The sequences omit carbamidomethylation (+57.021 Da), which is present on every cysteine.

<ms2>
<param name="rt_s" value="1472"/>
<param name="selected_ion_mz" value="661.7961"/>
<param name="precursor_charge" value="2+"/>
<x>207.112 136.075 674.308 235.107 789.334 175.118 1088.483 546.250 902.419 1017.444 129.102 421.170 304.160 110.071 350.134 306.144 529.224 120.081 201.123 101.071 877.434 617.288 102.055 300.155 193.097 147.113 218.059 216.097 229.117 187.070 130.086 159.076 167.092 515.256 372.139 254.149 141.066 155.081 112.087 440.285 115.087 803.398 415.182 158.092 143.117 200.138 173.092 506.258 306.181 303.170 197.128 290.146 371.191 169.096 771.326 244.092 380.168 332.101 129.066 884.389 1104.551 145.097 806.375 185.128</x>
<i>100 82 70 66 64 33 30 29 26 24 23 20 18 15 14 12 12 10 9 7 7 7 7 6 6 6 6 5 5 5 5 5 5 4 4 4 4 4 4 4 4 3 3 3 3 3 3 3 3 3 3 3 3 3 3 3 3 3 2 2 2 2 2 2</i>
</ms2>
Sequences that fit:
1. AYADIDGAP(ox)EER (75%)
Interpreted peaks: 101.07 internal GA-CO, 102.06 imm E, 112.09 imm R-NH3, 129.07 internal GA, 136.08 imm Y, 158.09 y1-NH3, 159.08 internal AD-CO, 175.12 y1, 187.07 internal AD, 201.12 internal DI-CO, 207.11 a2, 229.12 internal DI, 235.11 b2, 244.09 internal DGA, 300.16 internal ADI, 304.16 y2, 306.14 b3, 350.13 internal YAD, 372.14 internal P(ox)EE, 415.18 internal ADID, 421.17 b4, 529.22 y4-NH3, 546.25 y4, 617.29 y5, 674.31 y6, 771.33 y7-H2O, 789.33 y7, 902.42 y8, 1017.44 y9, 1088.48 y10

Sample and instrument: Biological source: Phaeodactylum tricornutum. Experimental condition: material: cells. Proteolysis was carried out with trypsin. The peptides were measured on Q Exactive Plus.